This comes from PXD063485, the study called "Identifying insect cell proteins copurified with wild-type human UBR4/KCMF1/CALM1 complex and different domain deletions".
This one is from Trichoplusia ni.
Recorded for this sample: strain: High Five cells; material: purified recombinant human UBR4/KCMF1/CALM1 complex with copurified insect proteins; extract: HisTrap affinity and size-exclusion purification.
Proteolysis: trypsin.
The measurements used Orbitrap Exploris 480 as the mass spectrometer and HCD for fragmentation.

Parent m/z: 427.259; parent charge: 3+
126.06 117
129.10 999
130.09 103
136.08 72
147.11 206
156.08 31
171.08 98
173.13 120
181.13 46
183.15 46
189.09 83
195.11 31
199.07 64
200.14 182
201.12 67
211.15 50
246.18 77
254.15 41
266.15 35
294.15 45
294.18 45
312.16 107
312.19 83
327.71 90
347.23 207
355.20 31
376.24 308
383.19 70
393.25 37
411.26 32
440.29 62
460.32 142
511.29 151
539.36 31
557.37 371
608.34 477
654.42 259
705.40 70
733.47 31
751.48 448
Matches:
1. ESLAKPPPITVK [secure]
Protein match: Cyclin-T-like (LOC113504303, A0A7E5WQB7); Position in protein: 624-635; Species: Trichoplusia ni
Fragment matches:
- 129.10: y1-H2O
- 130.09: y1-NH3
- 147.11: y1
- 173.13: SL-CO internal
- 183.15: PI-CO internal
- 189.09: a2
- 195.11: PP internal
- 199.07: b2-H2O
- 200.14: AK internal
- 201.12: SL internal
- 211.15: PI internal
- 246.18: y2
- 294.18: PIT-H2O internal
- 312.16: b3-H2O
- 312.19: PIT internal
- 327.71: y6 2+
- 347.23: y3
- 376.24: y7 2+
- 383.19: b4-H2O
- 411.26: PITV internal
- 440.29: y8 2+
- 460.32: y4
- 511.29: b5-H2O
- 539.36: y5-H2O
- 557.37: y5
- 608.34: b6-H2O
- 654.42: y6
- 705.40: b7-H2O
- 733.47: y7-H2O
- 751.48: y7